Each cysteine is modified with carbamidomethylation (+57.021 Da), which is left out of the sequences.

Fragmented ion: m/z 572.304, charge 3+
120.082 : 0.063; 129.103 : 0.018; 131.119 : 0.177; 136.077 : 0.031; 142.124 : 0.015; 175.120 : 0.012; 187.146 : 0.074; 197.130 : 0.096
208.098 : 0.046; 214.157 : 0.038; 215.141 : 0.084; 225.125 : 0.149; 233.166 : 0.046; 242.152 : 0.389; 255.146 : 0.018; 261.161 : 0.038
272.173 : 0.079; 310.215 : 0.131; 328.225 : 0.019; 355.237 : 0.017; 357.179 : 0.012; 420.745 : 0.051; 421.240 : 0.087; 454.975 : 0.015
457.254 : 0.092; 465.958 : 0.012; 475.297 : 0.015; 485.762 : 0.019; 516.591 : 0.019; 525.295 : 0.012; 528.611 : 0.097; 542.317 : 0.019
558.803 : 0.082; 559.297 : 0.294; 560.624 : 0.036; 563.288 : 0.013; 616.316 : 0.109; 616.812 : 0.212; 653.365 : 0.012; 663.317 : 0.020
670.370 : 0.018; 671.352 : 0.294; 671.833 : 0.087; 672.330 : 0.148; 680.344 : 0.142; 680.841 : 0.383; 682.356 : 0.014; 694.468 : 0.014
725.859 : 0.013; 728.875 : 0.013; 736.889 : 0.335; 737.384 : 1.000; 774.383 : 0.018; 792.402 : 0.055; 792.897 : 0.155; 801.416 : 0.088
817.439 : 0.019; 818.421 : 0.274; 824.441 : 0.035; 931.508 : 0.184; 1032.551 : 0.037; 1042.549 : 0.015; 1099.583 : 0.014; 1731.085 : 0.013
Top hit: LQIQDFEGLQ[Deamidated]NRPR, probability 95%
Elemental formula: C74H119N23O24
Explained intensity: 55%
Protein: NUAK family SNF1-like kinase 1 (NUAK1, O60285)
Residues: 608-621
Organism: Homo sapiens
Measured neutral mass: 1713.890 Da
Residues the ladder does not order: G8-Q10, N11-R12
Fragment annotation:
120.082 : 0.063 (imm(F)); 129.103 : 0.018 (unknown); 131.119 : 0.177 (unknown); 136.077 : 0.031 (unknown); 142.124 : 0.015 (unknown); 175.120 : 0.012 (y1); 187.146 : 0.074 (unknown); 197.130 : 0.096 (unknown)
208.098 : 0.046 (unknown); 214.157 : 0.038 (a2); 215.141 : 0.084 (unknown); 225.125 : 0.149 (b2-NH3); 233.166 : 0.046 (unknown); 242.152 : 0.389 (b2); 255.146 : 0.018 (y2-NH3); 261.161 : 0.038 (unknown)
272.173 : 0.079 (y2); 310.215 : 0.131 (unknown); 328.225 : 0.019 (unknown); 355.237 : 0.017 (b3); 357.179 : 0.012 (int(IQD)); 420.745 : 0.051 (unknown); 421.240 : 0.087 (y7 2+); 454.975 : 0.015 (unknown)
457.254 : 0.092 (unknown); 465.958 : 0.012 (unknown); 475.297 : 0.015 (unknown); 485.762 : 0.019 (y8 2+); 516.591 : 0.019 (unknown); 525.295 : 0.012 (y4-NH3); 528.611 : 0.097 (unknown); 542.317 : 0.019 (y4)
558.803 : 0.082 (unknown); 559.297 : 0.294 (y9 2+); 560.624 : 0.036 (unknown); 563.288 : 0.013 (unknown); 616.316 : 0.109 (unknown); 616.812 : 0.212 (y10 2+); 653.365 : 0.012 (unknown); 663.317 : 0.020 (unknown)
670.370 : 0.018 (unknown); 671.352 : 0.294 (unknown); 671.833 : 0.087 (y11-H2O 2+); 672.330 : 0.148 (y11-NH3 2+); 680.344 : 0.142 (unknown); 680.841 : 0.383 (y11 2+); 682.356 : 0.014 (unknown); 694.468 : 0.014 (unknown)
725.859 : 0.013 (unknown); 728.875 : 0.013 (y12-NH3 2+); 736.889 : 0.335 (unknown); 737.384 : 1.000 (y12 2+); 774.383 : 0.018 (unknown); 792.402 : 0.055 (y13-H2O 2+); 792.897 : 0.155 (y13-NH3 2+); 801.416 : 0.088 (y13 2+)
817.439 : 0.019 (unknown); 818.421 : 0.274 (unknown); 824.441 : 0.035 (y7-NH3); 931.508 : 0.184 (unknown); 1032.551 : 0.037 (unknown); 1042.549 : 0.015 (unknown); 1099.583 : 0.014 (y9-H2O); 1731.085 : 0.013 (unknown)

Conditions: The sample was prepared from Homo sapiens. The experiment used HCD for fragmentation.